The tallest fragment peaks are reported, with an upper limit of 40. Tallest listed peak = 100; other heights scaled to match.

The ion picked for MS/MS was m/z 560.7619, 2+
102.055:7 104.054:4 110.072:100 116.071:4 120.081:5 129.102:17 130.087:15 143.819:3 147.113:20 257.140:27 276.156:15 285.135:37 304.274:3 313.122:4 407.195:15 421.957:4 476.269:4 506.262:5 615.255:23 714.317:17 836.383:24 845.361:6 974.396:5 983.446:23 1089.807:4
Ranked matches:
- HFSQDVMEK: 0.99
Elemental formula: C48H73N13O16S
Precursor mass error: +6.6 ppm
Share of listed intensity explained: 93%
Source protein: Probable ATP-dependent RNA helicase DDX60 (DDX60, Q8IY21)
Location: 1474-1482
Peak annotations:
- imm. E, 102.055
- imm. M, 104.054
- imm. H, 110.072
- imm. F, 120.081
- y1-H2O, 129.102
- y1-NH3, 130.087
- y1, 147.113
- a2, 257.140
- y2, 276.156
- b2, 285.135
- y3, 407.195
- y4, 506.262
- b5, 615.255
- b6, 714.317
- y7, 836.383
- b7, 845.361
- b8, 974.396
- y8, 983.446

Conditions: The analysed material came from Homo sapiens. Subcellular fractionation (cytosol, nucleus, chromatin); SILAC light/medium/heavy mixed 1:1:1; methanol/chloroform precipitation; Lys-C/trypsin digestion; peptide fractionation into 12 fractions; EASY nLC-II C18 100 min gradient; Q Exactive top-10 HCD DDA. The sample: material: cultured cells; method: SILAC triplex (light, medium, heavy), Q Exactive HCD DDA; mixed cell types: embryonic stem cells, embryonic stem cell-derived MSC, bone marrow-derived MSC; extract: cytosolic protein fraction; fraction: 3. Digestion protease: trypsin. Fragmentation = HCD.